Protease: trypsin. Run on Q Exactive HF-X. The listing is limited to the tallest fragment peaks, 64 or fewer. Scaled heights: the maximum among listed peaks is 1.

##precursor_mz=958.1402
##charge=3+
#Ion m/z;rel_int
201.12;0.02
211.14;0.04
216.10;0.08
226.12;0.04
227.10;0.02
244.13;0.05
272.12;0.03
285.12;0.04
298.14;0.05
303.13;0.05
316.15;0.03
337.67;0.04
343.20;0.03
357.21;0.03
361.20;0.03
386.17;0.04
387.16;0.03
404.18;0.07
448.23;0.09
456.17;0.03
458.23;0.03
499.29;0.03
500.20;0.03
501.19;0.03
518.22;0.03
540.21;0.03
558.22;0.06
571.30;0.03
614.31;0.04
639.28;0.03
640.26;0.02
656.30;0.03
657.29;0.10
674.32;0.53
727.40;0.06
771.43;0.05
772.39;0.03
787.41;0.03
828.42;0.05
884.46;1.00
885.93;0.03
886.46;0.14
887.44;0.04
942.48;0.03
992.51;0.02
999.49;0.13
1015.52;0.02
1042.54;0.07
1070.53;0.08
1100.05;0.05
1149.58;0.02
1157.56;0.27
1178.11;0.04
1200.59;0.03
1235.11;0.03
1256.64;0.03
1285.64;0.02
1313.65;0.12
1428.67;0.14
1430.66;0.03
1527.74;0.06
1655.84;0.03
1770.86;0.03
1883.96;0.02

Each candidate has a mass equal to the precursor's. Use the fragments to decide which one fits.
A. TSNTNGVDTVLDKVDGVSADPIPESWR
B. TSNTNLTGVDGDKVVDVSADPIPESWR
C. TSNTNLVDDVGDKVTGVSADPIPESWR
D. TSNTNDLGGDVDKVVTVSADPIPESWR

A. Compare the matched b and y ions: 28 for A, 17 for B, 18 for C and 17 for D.

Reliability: firm
Annotated peaks: NT internal (216.10); DK internal (244.13); b3-H2O+ (285.12); VDT-H2O internal (298.14); b3+ (303.13); VDT internal (316.15); y5++ (337.67); DKV internal (343.20); y2+ (361.20); b4-H2O+ (386.17); NTNG internal (387.16); b4+ (404.18); y3+ (448.23); b5-H2O+ (500.20); b5-NH3+ (501.19); b5+ (518.22); b6-NH3+ (558.22); b7-H2O+ (656.30); b7-NH3+ (657.29); b7+ (674.32); y6+ (787.41); y15++ (828.42); y7+ (884.46); y16++ (885.93); y17++ (942.48); y8+ (999.49); y19++ (1042.54); y9+ (1070.53); b22++ (1100.05); y21++ (1149.58); y10+ (1157.56); y22++ (1178.11); y23++ (1235.11); y11+ (1256.64); y24++ (1285.64); y12+ (1313.65); y13+ (1428.67); y14+ (1527.74); y15+ (1655.84); y16+ (1770.86); y17+ (1883.96)